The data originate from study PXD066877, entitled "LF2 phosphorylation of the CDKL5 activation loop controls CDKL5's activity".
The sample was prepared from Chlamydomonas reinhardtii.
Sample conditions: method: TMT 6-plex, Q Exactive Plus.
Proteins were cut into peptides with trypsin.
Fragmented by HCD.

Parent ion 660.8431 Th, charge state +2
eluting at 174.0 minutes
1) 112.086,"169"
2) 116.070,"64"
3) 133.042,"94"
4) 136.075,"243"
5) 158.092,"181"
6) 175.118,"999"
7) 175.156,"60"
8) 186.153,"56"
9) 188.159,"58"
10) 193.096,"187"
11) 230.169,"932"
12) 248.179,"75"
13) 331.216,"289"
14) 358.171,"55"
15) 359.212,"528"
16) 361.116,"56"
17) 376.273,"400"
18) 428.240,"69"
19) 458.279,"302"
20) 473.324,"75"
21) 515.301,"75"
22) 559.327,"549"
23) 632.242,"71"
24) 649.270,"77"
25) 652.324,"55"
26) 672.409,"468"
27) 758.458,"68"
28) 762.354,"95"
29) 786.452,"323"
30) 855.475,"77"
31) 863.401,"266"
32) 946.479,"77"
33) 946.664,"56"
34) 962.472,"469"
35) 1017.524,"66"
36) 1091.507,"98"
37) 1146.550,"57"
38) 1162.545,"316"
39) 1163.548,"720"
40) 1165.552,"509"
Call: (+229.16)-Q(+0.98)VTINC(+57.02)AER, 99%
Modifications: a TMT 6/10/11-plex tag on the N-terminus, deamidation on Q1 and carbamidomethylation on C6
Formula: C51[13C]4H94N15[15N]O19S
Precursor neutral mass: 1319.672 Da
Order not fixed by the main ion series: none
Matched peaks: immonium R-NH3 = 112.086, immonium C(cam) = 133.042, y1-NH3 = 158.092, y1 = 175.118, cleaved tag = 230.169, a1 = 331.216, y3-NH3 = 358.171, b1 = 359.212, internal C(+57.02)AE = 361.116, b2 = 458.279, b3 = 559.327, y5-NH3 = 632.242, y5 = 649.270, parent-NH3(2+) = 652.324, b4 = 672.409, a5 = 758.458, y6 = 762.354, b5 = 786.452, y7 = 863.401, b6 = 946.479, y8 = 962.472, b7 = 1017.524